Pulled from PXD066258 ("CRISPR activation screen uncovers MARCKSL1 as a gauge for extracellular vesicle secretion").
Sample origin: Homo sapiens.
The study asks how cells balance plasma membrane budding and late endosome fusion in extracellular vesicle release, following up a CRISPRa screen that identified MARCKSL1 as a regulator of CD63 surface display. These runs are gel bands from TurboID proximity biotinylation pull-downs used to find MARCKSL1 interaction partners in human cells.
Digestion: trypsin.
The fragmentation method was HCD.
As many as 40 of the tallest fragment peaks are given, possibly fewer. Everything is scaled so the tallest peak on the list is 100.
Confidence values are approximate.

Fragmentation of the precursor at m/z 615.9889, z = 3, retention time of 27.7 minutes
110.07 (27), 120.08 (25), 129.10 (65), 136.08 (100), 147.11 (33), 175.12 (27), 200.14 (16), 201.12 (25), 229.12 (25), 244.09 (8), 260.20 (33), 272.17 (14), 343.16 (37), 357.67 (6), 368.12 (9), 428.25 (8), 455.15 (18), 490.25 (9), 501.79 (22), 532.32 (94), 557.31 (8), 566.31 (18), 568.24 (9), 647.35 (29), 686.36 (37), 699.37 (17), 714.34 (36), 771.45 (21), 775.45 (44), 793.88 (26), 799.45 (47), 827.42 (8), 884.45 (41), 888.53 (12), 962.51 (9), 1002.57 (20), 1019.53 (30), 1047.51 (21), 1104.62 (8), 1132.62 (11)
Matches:
* MLRSPTLYGISHDDLK (prob. 0.99)
Chemical formula: C81H132N22O25S
Monoisotopic mass: 1844.9455 Da
Matched intensity: 61%
Protein's organism: Homo sapiens
Neutral mass: 1844.945 Da
Residues the ladder does not order: M1-T6, S11-H12
Fragment matches: {"110.07": "imm(H)", "129.10": "y1-18", "136.08": "imm(Y)", "147.11": "y1", "201.12": "int. IS", "229.12": "int. DL", "260.20": "y2", "357.67": "y6^2", "368.12": "int. HDD", "455.15": "int. SHDD", "490.25": "y4", "686.36": "b6", "714.34": "y6", "771.45": "a7", "793.88": "b14^2", "799.45": "b7", "827.42": "y7", "884.45": "y8", "962.51": "b8", "1019.53": "b9", "1047.51": "y9", "1104.62": "a10", "1132.62": "b10"}